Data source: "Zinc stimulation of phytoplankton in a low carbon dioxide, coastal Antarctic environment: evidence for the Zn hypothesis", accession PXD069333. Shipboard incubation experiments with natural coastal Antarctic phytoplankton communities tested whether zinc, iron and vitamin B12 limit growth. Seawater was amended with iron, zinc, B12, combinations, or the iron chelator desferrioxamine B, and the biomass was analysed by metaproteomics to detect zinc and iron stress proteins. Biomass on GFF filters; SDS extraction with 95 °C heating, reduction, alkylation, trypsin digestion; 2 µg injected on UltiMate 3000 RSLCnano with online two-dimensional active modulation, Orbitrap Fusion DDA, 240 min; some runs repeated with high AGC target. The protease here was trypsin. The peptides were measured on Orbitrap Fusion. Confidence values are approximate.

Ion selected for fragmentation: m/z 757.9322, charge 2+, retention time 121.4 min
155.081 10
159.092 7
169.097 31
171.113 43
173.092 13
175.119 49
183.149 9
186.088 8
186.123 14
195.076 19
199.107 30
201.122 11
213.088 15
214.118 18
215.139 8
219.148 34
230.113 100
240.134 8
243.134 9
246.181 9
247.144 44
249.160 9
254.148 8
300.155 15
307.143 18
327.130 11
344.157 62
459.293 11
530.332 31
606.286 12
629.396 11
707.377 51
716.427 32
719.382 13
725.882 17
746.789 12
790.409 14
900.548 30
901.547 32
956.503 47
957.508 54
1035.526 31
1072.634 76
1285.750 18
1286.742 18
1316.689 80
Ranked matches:
#1 TQNVTAALSVANVVK	0.99
Chemical formula: C65H115N19O22; Backbone bonds with an ion: 9 of 14; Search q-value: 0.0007; Neutral mass: 1513.850 Da
What each peak is: {"213.09": "b2-NH3", "230.11": "b2", "246.18": "y2", "327.13": "b3-NH3", "344.16": "b3", "459.29": "y4", "530.33": "y5", "629.40": "y6", "716.43": "y7", "900.55": "y9", "901.55": "y9 isotope", "1072.63": "y11", "1285.75": "y13", "1286.74": "y13 isotope"}